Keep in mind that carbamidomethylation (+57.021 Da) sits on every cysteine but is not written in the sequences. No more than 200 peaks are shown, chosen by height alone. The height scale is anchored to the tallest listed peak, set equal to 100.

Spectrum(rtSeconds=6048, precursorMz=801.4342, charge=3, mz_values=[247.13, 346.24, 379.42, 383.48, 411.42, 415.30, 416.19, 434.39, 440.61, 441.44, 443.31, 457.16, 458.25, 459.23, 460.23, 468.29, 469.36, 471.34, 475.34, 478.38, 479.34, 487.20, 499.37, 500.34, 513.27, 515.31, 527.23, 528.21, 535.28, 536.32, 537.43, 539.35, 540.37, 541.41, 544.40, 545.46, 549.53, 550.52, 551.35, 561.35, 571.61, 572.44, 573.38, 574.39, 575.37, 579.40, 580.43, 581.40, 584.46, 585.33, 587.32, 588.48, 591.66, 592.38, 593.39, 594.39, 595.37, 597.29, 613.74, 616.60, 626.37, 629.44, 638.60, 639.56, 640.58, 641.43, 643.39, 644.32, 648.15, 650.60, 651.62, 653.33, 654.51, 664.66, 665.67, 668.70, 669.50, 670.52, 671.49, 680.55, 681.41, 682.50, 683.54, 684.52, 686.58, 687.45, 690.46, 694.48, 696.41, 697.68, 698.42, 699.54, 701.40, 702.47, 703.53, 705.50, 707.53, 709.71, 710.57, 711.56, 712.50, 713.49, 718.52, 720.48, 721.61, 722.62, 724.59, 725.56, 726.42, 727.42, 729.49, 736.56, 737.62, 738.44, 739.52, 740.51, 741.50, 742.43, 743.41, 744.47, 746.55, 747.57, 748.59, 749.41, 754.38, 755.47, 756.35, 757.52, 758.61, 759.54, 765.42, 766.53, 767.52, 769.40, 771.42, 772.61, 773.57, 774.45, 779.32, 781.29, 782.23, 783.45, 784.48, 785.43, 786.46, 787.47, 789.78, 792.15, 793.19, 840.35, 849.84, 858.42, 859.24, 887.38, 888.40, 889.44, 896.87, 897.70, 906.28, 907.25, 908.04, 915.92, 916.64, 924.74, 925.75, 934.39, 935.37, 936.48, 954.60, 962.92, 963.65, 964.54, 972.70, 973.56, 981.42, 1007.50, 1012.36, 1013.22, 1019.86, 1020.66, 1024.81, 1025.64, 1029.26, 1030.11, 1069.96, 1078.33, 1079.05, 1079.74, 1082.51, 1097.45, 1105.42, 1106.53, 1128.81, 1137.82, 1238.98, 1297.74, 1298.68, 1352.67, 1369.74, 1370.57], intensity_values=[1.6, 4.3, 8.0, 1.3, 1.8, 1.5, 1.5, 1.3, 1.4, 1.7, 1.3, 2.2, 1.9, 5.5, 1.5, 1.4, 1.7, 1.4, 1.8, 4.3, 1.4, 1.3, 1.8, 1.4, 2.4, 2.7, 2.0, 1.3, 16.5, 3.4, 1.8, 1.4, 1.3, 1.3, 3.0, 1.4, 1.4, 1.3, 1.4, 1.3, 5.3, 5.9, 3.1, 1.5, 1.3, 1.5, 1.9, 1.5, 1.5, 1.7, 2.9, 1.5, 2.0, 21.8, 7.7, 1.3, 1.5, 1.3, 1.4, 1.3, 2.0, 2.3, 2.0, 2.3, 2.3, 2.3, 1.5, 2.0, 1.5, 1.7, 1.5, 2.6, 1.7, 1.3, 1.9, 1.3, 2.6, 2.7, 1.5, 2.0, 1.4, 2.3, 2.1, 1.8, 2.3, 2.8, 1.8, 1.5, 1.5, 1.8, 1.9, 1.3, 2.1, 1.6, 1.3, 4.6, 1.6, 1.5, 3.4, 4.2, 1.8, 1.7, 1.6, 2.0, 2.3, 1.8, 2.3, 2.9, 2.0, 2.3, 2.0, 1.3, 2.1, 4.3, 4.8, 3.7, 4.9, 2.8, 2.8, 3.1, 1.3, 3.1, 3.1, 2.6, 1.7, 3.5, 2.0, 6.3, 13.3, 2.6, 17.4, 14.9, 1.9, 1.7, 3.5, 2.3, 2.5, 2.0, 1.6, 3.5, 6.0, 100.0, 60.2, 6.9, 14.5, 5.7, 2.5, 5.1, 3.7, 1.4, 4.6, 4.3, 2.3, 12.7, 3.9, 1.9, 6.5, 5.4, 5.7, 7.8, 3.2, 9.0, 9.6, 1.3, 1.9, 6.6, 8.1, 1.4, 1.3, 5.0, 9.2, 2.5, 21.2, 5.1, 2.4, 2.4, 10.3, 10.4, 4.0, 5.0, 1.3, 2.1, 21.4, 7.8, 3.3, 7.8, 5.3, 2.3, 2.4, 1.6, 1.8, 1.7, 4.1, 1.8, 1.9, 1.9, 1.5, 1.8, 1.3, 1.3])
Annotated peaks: [(379.42, "y(3)"), (478.38, "y(4)"), (535.28, "y(5)"), (592.38, "y(6)"), (705.50, "y(7)"), (935.37, "y(9)"), (758.61, "y(15)^2+"), (915.92, "y(18)^2+"), (972.70, "y(19)^2+"), (1029.26, "y(20)^2+"), (346.24, "b(3)"), (459.23, "b(4)"), (572.44, "b(5)"), (786.46, "b(7)"), (887.38, "b(8)"), (1012.36, "b(20)^2+"), (460.23, "b(4) isotope"), (479.34, "y(4) isotope"), (536.32, "y(5) isotope"), (593.39, "y(6) isotope"), (787.47, "b(7) isotope"), (888.40, "b(8) isotope"), (936.48, "y(9) isotope")]
Peptide call: DMVLLDVTPLSLGIETLGGVMTK
Estimated confidence: 0.99
Modifications: none; Formula: C106H184N24O34S2; Calculated mass: 2401.2848 Da; Explained intensity: 24%; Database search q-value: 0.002; Source protein: Chaperone protein DnaK (dnaK, P0C922); Organism: Borreliella burgdorferi; Stretches of unproven order: D1-V3, D6-V7, P9-I14, E15-T16, M21-K23

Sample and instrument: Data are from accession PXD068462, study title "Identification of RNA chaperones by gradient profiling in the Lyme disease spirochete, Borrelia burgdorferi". Organism: Borreliella burgdorferi. Recorded for this sample: run type: fraction series; strain: B31-5A4; material: cell lysate; medium: BSK-II medium; extract: glycerol gradient 10-40% fraction; fraction: fraction 2. Digestion protease: trypsin. Note that the data were acquired on LTQ Orbitrap Velos with CID fragmentation. The fragment scans are low resolution (about ±0.5 m/z).